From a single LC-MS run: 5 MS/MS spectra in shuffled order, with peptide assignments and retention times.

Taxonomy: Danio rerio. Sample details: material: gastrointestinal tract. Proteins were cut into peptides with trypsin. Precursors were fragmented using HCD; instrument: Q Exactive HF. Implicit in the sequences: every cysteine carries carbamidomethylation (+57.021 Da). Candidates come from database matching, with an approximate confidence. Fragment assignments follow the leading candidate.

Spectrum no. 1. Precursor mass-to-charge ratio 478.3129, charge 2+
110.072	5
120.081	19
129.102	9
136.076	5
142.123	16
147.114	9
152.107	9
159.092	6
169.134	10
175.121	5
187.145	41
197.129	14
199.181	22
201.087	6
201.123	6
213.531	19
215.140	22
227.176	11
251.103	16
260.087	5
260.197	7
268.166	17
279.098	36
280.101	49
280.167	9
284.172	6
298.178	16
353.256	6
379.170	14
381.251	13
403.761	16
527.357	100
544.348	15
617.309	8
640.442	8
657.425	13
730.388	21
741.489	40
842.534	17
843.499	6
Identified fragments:
129.102  y1-H2O+
147.114  y1+
187.145  a2+
197.129  b2-H2O+
199.181  int(LL-CO)
215.140  b2+
227.176  int(LL)
260.197  y2+
268.166  int(IPG)
298.178  b3-H2O+
381.251  int(IPGL)
527.357  y5+
640.442  y6+
741.489  y7+
842.534  y8+
Proposed sequence: LTTIPGLLK (very strong)
Retention time: 55.3 min

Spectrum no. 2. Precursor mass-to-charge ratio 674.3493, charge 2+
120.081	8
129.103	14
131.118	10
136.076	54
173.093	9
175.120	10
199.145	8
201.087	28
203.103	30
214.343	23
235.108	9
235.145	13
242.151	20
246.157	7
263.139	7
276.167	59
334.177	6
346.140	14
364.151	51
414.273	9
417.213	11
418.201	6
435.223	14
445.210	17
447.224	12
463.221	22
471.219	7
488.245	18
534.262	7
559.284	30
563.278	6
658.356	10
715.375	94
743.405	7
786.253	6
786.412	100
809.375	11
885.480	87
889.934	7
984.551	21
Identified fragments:
136.076  imm Y
173.093  a2+
175.120  y1+
199.145  int(VV)
201.087  b2+
235.108  int(AY)
235.145  int(YV-CO)
263.139  int(YV)
276.167  y2+
334.177  int(AYV)
346.140  b3-H2O+
364.151  b3+
435.223  a4+
445.210  b4-H2O+
463.221  b4+
471.219  y4-NH3+
488.245  y4+
559.284  y5+
658.356  y6+
715.375  y7+
786.412  y8+
885.480  y9+
984.551  y10+
Proposed sequence: EAYVVAGVAPDTR (very strong)
Retention time: 34.1 min

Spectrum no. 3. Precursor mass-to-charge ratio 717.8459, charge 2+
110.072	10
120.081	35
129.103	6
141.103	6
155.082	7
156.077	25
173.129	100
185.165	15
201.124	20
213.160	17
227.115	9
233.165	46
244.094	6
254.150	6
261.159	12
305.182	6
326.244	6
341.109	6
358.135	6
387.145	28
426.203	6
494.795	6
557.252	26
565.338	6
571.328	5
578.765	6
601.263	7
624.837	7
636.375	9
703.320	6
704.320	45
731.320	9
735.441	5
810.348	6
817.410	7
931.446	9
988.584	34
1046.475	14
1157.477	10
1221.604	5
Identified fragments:
110.072  imm H
120.081  imm F
156.077  y1+
227.115  y2+
233.165  a2+
244.094  int(QD)
261.159  b2+
358.135  int(QDN)
387.145  y3+
557.252  y5+
578.765  y10-H2O++
601.263  b5-NH3+
704.320  y6+
817.410  y7+
931.446  y8+
1046.475  y9+
Proposed sequence: FIQDNIFGICAH (very strong)
Retention time: 70.6 min

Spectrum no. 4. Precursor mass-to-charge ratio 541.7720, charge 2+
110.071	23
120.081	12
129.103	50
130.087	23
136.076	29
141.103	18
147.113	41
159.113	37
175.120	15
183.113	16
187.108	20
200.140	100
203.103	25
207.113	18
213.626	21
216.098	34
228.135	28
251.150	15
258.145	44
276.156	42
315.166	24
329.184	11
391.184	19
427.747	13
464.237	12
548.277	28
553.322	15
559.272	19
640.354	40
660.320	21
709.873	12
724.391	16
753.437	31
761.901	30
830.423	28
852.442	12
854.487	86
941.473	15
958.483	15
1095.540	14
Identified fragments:
120.081  imm F
129.103  y1-H2O+
130.087  y1-NH3+
147.113  y1+
203.103  a2+
258.145  y2-H2O+
276.156  y2+
464.237  y4+
724.391  y6+
852.442  y7+
Proposed sequence: TEQFITSEK (very strong)
Retention time: 17.4 min

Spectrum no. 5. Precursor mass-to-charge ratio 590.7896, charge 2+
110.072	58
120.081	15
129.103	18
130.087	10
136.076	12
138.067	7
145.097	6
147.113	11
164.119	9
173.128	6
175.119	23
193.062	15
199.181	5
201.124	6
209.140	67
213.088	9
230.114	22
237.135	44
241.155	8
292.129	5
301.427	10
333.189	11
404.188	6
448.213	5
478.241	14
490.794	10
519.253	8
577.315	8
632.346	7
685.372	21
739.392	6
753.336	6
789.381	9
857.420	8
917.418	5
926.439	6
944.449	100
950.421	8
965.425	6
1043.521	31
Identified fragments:
110.072  imm H
120.081  imm F
136.076  imm Y
175.119  y1+
209.140  a2+
237.135  b2+
685.372  y5+
857.420  y7+
926.439  y8-H2O+
944.449  y8+
1043.521  y9+
Proposed sequence: HVSGDYSFIR (very strong)
Retention time: 28.7 min